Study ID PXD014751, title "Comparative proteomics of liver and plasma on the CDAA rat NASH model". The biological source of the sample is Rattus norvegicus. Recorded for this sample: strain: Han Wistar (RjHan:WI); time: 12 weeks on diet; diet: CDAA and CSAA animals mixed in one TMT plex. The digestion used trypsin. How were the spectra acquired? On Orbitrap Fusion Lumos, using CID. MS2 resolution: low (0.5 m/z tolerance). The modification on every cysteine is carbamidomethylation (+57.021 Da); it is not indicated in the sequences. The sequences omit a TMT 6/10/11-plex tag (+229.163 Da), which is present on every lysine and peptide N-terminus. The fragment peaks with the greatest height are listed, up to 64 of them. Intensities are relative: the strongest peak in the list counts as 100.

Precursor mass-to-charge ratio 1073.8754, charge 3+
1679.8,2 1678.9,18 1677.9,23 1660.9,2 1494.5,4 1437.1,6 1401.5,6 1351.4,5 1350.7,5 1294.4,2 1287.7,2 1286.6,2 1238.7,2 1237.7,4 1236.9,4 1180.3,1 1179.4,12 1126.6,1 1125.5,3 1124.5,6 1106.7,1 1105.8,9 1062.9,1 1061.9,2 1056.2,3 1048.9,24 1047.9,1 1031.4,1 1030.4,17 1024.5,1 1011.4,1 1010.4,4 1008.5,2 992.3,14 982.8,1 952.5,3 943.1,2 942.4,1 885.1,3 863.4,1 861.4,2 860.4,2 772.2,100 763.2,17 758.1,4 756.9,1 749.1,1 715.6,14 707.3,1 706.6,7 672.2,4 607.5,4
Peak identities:
* 1010.4 = y9
* 1124.5 = y10
* 1237.7 = y11
* 1677.9 = y15
* 607.5 = b7 2+
* 672.2 = b8 2+
* 715.6 = b9 2+
* 772.2 = b10 2+
* 885.1 = b12 2+
* 992.3 = b14 2+
* 1048.9 = b15 2+
* 1105.8 = b16 2+
* 1179.4 = b17 2+
* 1236.9 = b18 2+
* 1350.7 = b20 2+
* 1401.5 = b21 2+
* 1437.1 = b22 2+
* 1494.5 = b23 2+
* 763.2 = b10-H2O 2+
* 1011.4 = y9 isotope
* 1125.5 = y10 isotope
* 1238.7 = y11 isotope
* 1678.9 = y15 isotope
Peptide matches:
1. KEPVGEDESIPEDVLNFDDLTADTL (99%)
Molecular formula: C135[13C]8H225N29[15N]2O52; Calculated monoisotopic mass: 3218.6124 Da; Mass error: -2.5 ppm; Matched intensity: 80%; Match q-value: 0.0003; Protein's organism: Rattus norvegicus; Observed mass: 3218.604 Da; Termini: one end was not made by the enzyme